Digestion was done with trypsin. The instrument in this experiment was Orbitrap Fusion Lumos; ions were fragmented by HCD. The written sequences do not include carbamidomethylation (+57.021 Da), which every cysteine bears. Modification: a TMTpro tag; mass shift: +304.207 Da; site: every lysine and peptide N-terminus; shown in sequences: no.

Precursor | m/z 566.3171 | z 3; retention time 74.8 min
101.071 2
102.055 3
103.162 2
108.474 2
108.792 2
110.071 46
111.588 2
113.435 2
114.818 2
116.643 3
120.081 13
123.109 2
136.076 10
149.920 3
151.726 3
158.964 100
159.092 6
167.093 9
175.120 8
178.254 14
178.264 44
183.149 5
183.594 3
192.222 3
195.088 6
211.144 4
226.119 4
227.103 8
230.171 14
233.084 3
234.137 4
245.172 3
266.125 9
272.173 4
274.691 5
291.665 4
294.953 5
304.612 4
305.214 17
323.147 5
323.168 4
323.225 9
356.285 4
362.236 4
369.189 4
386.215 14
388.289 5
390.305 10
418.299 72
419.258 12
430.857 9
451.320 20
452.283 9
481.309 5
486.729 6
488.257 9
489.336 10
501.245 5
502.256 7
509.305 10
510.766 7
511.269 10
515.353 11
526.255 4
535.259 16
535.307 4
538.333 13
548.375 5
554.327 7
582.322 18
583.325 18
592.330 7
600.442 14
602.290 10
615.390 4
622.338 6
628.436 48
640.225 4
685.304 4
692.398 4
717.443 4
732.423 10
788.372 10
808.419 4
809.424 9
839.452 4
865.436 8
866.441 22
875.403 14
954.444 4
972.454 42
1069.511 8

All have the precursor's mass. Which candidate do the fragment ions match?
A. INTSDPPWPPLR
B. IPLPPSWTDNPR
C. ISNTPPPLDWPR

IPLPPSWTDNPR, listed as B. Looking at matched b and y ions, we get 2 for A, 14 for B and 3 for C.

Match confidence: confident
Matched peaks:
159.092 imm. W
175.120 y1
272.173 y2
305.214 whole tag
369.189 y3-NH3
386.215 y3
390.305 a1
418.299 b1
486.729 y8²⁺
501.245 y4
515.353 b2
526.255 y9-H2O²⁺
535.259 y9²⁺
600.442 a3
602.290 y5
628.436 b3
788.372 y6
875.403 y7
954.444 y8-H2O
972.454 y8
1069.511 y9